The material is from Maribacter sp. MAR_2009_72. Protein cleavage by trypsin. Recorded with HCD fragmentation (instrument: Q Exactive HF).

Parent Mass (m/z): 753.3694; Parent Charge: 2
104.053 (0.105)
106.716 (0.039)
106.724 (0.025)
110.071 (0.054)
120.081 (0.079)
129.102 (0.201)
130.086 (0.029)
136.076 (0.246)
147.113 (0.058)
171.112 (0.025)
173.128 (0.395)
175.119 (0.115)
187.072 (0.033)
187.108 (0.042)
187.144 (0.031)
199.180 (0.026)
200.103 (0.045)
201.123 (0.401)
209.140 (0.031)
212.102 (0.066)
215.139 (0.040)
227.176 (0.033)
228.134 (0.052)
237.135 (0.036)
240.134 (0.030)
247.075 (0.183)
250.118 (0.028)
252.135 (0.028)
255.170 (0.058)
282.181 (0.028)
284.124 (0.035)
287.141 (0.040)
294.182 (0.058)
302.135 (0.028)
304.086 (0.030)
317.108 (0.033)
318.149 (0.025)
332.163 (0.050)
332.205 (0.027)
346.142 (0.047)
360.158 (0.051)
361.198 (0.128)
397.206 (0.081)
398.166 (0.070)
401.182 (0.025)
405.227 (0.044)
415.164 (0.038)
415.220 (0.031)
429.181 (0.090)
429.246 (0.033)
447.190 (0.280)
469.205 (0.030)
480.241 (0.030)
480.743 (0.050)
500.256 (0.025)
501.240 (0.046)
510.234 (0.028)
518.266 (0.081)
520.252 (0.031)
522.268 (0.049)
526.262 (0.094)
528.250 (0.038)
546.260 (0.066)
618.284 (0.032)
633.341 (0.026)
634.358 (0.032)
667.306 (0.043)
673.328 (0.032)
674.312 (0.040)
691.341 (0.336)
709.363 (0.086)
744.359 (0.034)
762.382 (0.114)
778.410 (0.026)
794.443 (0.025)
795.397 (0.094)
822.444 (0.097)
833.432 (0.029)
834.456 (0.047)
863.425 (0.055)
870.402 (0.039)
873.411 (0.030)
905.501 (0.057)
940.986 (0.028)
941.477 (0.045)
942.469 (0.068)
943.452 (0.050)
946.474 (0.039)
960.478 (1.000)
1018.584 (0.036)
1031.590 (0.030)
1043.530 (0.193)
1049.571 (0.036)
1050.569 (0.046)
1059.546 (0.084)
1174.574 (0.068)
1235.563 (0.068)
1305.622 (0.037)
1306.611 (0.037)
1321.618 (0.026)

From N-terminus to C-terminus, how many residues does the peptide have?
Peptide length = 14 residues.

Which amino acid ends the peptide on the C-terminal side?
The residue is phenylalanine (F).

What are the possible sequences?
SLMDVPTAPNGEKF
Confidence: confident

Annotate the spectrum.
960.48: y9; 201.12: b2; 173.13: a2; 691.34: y6; 447.19: b4; 247.08: MD internal; 762.38: y7; 104.05: imm(M); 526.26: PNGEK internal; 429.18: b4-H2O; 1059.55: y10; 518.27: a5; 120.08: imm(F); 398.17: PNGE internal; 942.47: y9-H2O; 1174.57: y11; 546.26: b5; 212.10: PN internal; 294.18: y2; 863.43: y8; 360.16: LMD internal; 332.16: b3; 480.74: y9++; 943.45: y9-NH3; 346.14: MDV internal; 674.31: y6-NH3; 528.25: b5-H2O; 1305.62: y12; 744.36: b7; 187.07: GE internal; 673.33: y6-H2O; 480.24: y4